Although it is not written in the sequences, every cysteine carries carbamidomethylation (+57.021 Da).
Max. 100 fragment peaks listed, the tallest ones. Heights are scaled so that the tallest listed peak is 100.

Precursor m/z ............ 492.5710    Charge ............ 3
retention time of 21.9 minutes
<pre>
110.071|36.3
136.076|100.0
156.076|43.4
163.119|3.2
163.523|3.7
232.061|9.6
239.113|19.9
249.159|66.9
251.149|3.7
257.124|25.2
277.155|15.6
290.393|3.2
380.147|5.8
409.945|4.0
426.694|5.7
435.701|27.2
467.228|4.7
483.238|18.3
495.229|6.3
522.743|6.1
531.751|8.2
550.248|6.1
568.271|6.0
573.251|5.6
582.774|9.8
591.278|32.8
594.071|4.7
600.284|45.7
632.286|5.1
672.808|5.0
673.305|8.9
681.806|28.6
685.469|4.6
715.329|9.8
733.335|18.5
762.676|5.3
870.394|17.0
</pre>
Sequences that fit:
* LYTDIHTHTHTH | secure
Mods: none
Monoisotopic mass: 1474.6953 Da
Precursor mass error: -2.8 ppm
Bond coverage: 8 of 11
Protein match: Fibroblast growth factor receptor-like 1 (FGFRL1, Q8N441)
Location: 474-485
Peak labels: 110.071 imm. H | 136.076 imm. Y | 156.076 y1 | 239.113 y2-H2O | 249.159 a2 | 251.149 internal IH | 257.124 y2 | 277.155 b2 | 380.147 internal YTD | 426.694 y7-H2O++ | 435.701 y7++ | 483.238 y8-H2O++ | 495.229 y4 | 591.278 y10-H2O++ | 600.284 y10++ | 632.286 y5 | 672.808 y11-H2O++ | 681.806 y11++ | 715.329 y6-H2O | 733.335 y6 | 870.394 y7

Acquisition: Biological source: Homo sapiens. The method of fragmentation was HCD.